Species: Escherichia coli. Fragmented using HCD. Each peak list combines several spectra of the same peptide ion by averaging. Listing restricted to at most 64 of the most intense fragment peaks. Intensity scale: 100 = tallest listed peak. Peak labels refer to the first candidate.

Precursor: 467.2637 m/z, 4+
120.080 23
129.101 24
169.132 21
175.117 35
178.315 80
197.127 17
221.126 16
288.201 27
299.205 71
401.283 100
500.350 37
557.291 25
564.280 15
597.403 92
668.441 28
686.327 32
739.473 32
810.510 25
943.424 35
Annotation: 175.117: y1; 288.201: y2; 401.283: y3; 500.350: y4; 597.403: y5; 299.205: y5(2+); 668.441: y6; 739.473: y7; 810.510: y8; 557.291: b5; 686.327: b6; 943.424: b8; 564.280: b10(2+); 169.132: internal PV-28; 197.127: internal PV
ID: KAEIDEEQLAAAPVIIR [0.99]
Modified residues: none | Intensity explained: 80% | Protein match: Arginine--tRNA ligase (argS, P11875) | Protein's organism: Escherichia coli | Residues the ladder does not order: K1-D5, E7-Q8